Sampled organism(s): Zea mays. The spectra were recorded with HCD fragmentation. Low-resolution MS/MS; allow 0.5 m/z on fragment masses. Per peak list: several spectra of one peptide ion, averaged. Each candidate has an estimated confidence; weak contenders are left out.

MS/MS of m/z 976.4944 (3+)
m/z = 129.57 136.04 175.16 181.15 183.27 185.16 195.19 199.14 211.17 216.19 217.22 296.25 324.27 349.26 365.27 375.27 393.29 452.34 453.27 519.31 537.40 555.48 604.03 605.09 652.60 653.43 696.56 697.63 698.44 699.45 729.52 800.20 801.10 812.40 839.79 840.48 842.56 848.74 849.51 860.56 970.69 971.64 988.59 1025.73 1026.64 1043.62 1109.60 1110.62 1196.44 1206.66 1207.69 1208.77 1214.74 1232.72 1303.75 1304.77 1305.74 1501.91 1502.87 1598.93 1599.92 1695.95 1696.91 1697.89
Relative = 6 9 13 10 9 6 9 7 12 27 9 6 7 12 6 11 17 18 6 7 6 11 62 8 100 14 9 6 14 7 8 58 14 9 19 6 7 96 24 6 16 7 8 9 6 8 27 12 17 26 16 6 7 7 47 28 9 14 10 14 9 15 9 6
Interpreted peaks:
175.16,y1 +R
698.44,y6
812.40,y7 +N
1109.60,y10 +PSL
555.48,y10²⁺
1206.66,y11 +P
604.03,y11²⁺
1303.75,y12 +P
652.60,y12²⁺
1501.91,y14 +PT
1598.93,y15 +P
800.20,y15²⁺
1695.95,y16 +P
848.74,y16²⁺
1196.44,y22²⁺
216.19,b2 +SQ
537.40,b5 +YGT
860.56,b8 +PLL
988.59,b9 +Q
1232.72,b11 +PF
1025.73,y19-H2O²⁺
199.14,b2-NH3
519.31,b5-H2O
729.52,b7-H2O
842.56,b8-H2O
1214.74,b11-H2O
136.04,immonium Y
699.45,y6 M+1
1110.62,y10 M+1
1304.77,y12 M+1
1502.87,y14 M+1
1599.92,y15 M+1
1696.91,y16 M+1
Shortlist:
- SQYGTPLLQPFPPPTPPPSLNPSHSDR, high
Explained intensity: 69%
Backbone bonds with an ion: 13 of 26
Stretches of unproven order: S1-Q2, Y3-T5, P6-L8, P10-F11, P14-T15, P18-L20, P22-D26